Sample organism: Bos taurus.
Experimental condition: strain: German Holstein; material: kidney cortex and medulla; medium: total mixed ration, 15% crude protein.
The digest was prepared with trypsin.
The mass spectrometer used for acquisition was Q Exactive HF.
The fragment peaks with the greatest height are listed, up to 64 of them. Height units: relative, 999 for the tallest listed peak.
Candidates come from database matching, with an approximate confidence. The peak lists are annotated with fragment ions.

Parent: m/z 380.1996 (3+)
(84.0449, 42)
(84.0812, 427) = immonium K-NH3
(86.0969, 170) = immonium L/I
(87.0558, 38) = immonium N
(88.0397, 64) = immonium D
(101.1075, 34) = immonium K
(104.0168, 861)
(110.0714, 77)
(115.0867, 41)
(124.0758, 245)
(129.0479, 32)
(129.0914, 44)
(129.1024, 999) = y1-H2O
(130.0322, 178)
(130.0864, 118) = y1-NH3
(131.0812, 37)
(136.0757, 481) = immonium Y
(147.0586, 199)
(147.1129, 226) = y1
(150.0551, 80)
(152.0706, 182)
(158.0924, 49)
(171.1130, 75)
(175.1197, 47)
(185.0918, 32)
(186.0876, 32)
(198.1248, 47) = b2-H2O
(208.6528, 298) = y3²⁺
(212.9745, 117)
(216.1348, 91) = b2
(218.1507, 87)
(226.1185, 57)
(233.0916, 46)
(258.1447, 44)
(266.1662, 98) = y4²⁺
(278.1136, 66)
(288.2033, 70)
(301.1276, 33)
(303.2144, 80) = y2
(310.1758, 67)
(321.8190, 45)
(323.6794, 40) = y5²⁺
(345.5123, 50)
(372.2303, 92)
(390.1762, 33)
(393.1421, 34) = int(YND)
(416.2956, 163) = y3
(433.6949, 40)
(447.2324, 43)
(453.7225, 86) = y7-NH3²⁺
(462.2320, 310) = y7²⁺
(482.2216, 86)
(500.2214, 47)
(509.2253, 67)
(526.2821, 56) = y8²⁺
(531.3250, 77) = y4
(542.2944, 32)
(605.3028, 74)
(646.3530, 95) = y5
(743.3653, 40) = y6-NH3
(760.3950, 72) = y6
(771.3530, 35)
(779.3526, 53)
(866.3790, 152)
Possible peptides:
1) SKYNDDIRK (very strong)
Mods: none | Chemical formula: C48H79N15O17 | Calculated mass: 1137.5778 Da | Error: -0.8 ppm | Matched intensity: 53% | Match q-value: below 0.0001 | From protein: Mitochondrial fission 1 protein (FIS1, Q3T0I5) | Location: 45-53 | Taxon: Bos taurus | Stretches of unproven order: none
Another precursor seems to contribute: C[+71.0371]PSC[+71.0371]GTHYK (3+, m/z 379.83): 310.1758 y2; 447.2324 y3; 605.3028 y5; 779.3526 y6; 866.3790 y7